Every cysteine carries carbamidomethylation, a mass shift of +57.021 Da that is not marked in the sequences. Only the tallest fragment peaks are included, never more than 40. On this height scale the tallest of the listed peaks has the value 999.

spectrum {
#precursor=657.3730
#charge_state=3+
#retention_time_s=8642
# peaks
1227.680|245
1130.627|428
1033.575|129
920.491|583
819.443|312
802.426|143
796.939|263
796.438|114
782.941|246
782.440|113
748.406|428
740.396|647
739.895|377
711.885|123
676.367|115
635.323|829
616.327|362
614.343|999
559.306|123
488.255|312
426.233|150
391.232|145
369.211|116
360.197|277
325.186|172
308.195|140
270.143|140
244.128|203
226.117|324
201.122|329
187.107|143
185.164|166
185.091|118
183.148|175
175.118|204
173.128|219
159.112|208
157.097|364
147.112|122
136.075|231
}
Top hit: GVSVTVLSPPITALFQGQR, toss-up; else GVSVTVLSPPITAIFQGQR, toss-up
The sequence fits with Ile and with Leu.
Neutral mass: 1969.097 Da
What each peak is for the leading candidate:
y1 175.118
y3 360.197
y4 488.255
y5 635.323
y6 748.406
y7 819.443
y8 920.491
y9 1033.575
y10 1130.627
y11 1227.680
y11(2+) 614.343
b2 157.097
b3 244.128
b3-18 226.117
b4-18 325.186
b5-18 426.233
int VS-28 159.112
int VT-28 173.128
int SP 185.091
int VS 187.107
int VT 201.122
int PPI 308.195

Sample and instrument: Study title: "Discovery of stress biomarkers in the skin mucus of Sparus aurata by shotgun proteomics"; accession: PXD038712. The sample was sourced from Sparus aurata. Sample details: material: skin mucus; treatment: hypoxia. Protein digestion was performed with trypsin. Instrument used: Q Exactive.